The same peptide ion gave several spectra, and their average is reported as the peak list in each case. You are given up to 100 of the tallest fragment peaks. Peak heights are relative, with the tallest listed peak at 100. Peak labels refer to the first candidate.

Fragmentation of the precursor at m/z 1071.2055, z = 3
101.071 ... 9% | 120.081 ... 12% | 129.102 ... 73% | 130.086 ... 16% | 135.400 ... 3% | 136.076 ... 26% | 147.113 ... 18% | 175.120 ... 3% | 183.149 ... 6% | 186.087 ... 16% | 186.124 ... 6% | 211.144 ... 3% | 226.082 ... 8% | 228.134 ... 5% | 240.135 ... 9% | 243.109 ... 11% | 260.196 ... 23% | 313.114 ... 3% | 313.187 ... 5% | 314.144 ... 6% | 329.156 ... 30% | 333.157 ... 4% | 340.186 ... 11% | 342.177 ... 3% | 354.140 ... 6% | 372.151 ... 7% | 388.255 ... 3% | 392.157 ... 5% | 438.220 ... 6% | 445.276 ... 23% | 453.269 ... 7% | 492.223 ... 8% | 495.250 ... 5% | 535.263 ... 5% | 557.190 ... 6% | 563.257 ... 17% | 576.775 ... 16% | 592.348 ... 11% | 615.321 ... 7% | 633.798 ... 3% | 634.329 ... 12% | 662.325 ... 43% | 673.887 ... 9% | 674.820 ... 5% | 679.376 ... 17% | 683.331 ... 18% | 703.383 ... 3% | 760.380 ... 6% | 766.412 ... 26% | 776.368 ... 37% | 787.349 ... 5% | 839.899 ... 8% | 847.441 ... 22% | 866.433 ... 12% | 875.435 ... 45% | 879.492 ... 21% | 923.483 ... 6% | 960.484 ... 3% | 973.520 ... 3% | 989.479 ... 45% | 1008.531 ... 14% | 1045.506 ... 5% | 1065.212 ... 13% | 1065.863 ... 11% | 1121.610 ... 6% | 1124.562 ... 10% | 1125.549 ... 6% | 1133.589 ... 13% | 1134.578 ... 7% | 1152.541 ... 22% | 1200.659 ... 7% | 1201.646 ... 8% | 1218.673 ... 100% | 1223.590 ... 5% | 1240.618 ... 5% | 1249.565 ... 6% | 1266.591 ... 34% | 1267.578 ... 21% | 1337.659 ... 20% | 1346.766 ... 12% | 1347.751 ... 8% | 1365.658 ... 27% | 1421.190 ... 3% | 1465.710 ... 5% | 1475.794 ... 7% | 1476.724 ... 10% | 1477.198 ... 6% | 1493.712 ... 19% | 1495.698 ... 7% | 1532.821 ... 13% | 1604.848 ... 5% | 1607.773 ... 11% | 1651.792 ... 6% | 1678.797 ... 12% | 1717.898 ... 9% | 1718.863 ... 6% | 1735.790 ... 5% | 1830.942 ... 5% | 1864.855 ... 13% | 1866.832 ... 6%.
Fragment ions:
* 101.071 = imm. Q
* 120.081 = imm. F
* 129.102 = y1-H2O
* 130.086 = y1-NH3
* 136.076 = imm. Y
* 147.113 = y1
* 183.149 = PL-CO internal
* 186.087 = GQ internal
* 211.144 = PL internal
* 228.134 = VQ internal
* 260.196 = y2
* 313.187 = VNV internal
* 329.156 = b3
* 333.157 = FGQ internal
* 340.186 = PLE internal
* 342.177 = NVQ internal
* 372.151 = QN[Deamidated]AG internal
* 388.255 = y3
* 392.157 = NYN internal
* 438.220 = b8²⁺
* 445.276 = y4
* 453.269 = PLEI internal
* 492.223 = b4
* 535.263 = a5
* 563.257 = b5
* 576.775 = b10²⁺
* 592.348 = y5
* 633.798 = b11²⁺
* 634.329 = a6
* 662.325 = b6
* 673.887 = y12²⁺
* 674.820 = b12-NH3²⁺
* 679.376 = y6
* 683.331 = b12²⁺
* 766.412 = y7
* 776.368 = b7
* 847.441 = a8
* 875.435 = b8
* 879.492 = y8
* 973.520 = y18²⁺
* 989.479 = b9
* 1008.531 = y9
* 1121.610 = y10
* 1124.562 = a10
* 1125.549 = a10 M+1
* 1152.541 = b10
* 1200.659 = y11-H2O
* 1201.646 = y11-NH3
* 1218.673 = y11
* 1249.565 = b11-NH3
* 1266.591 = b11
* 1267.578 = b11 M+1
* 1337.659 = a12
* 1346.766 = y12
* 1347.751 = y12 M+1
* 1365.658 = b12
* 1465.710 = a13
* 1493.712 = b13
* 1532.821 = y14
Putative peptide: RGDYAVNVNYNVQN[Deamidated]AGEKPLEISSFGQLK (confidence 0.99)
Modified residues: deamidation on N14
Molecular formula: C141H219N39O47
Matched intensity: 78%
Backbone bonds with an ion: 24 of 28
From protein: Membrane protein insertase YidC (yidC, P25714)
Residues: 169-197

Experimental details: The sample was taken from Escherichia coli. Fragmentation | HCD.